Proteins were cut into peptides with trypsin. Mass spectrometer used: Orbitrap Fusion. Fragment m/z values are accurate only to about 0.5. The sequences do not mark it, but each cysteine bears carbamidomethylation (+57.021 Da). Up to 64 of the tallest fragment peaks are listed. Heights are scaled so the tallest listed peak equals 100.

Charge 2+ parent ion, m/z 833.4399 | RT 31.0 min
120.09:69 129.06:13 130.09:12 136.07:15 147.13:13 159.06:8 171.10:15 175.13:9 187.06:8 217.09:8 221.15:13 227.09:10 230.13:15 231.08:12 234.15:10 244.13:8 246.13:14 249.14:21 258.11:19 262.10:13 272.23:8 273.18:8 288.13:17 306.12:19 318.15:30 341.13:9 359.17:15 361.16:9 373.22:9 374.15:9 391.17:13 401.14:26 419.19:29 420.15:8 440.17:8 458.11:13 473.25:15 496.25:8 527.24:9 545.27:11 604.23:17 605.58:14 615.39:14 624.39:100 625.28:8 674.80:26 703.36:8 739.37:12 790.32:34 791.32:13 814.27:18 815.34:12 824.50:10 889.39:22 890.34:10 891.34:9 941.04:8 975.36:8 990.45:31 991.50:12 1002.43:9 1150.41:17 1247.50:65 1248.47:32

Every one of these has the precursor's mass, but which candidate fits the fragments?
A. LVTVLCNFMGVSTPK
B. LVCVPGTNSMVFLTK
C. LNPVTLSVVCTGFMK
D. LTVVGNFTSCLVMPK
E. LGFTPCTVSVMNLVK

E, namely LGFTPCTVSVMNLVK.

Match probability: 99%
Ion assignments: 120.09 [imm(F)], 129.06 [y1-H2O], 147.13 [y1], 171.10 [b2], 246.13 [y2], 318.15 [b3], 341.13 [y3-H2O], 359.17 [y3], 391.17 [a4], 401.14 [b4-H2O], 419.19 [b4], 420.15 [b4 iso1], 473.25 [y4], 496.25 [y9++], 604.23 [y5], 624.39 [y11++], 674.80 [y12++], 703.36 [y6], 790.32 [y7], 791.32 [y7 iso1], 824.50 [p-H2O++], 889.39 [y8], 890.34 [y8 iso1], 990.45 [y9], 991.50 [y9 iso1], 1150.41 [y10], 1247.50 [y11], 1248.47 [y11 iso1]